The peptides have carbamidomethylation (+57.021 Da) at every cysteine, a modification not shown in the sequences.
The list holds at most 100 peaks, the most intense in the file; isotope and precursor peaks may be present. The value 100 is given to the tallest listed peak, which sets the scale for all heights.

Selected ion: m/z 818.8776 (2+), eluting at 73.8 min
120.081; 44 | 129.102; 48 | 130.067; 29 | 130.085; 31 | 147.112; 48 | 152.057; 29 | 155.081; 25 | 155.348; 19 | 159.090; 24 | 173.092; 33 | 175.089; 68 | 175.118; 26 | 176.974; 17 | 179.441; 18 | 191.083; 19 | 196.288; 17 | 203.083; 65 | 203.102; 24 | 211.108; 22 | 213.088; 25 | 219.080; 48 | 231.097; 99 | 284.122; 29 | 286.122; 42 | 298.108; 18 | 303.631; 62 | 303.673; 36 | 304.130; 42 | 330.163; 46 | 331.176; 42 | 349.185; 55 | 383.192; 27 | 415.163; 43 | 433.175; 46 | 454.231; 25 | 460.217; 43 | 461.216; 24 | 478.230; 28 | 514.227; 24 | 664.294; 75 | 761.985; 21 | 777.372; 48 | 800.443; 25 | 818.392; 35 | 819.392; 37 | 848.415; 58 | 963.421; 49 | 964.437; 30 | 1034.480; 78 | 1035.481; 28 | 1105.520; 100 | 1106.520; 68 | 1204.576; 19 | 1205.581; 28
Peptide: MATEVAADALGEEW(ox)K (90%)
Chemical formula: C70H109N17O26S | Calculated mass: 1635.7450 Da | Mass error: -2.7 ppm | Explained intensity: 66% | Source protein: Small ribosomal subunit protein eS6 (RPS6, P62753)
Annotation: y1 = 147.112, y2 = 349.185, y3 = 478.230, y5 = 664.294, y6 = 777.372, y7 = 848.415, y9 = 1034.480, y10 = 1105.520, y11 = 1204.576, b2 = 203.083, b4 = 433.175, y1-H2O = 129.102, y1-NH3 = 130.085, y2-H2O = 331.176, y3-H2O = 460.217, b3-H2O = 286.122, b4-H2O = 415.163, b5-H2O = 514.227, a2 = 175.089, internal AT-H2O = 155.081, internal AT = 173.092, internal TE-CO = 203.102, internal TE-H2O = 213.088, internal TE = 231.097, internal TEV = 330.163, imm(W) = 159.090, y3-H2O M+1 = 461.216, y9 M+1 = 1035.481, y10 M+1 = 1106.520, y11 M+1 = 1205.581

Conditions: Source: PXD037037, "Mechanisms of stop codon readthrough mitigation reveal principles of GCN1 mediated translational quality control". Organisms in this study: Caenorhabditis elegans and Homo sapiens. Digestion: trypsin. Precursors were fragmented using HCD; instrument: Q Exactive HF.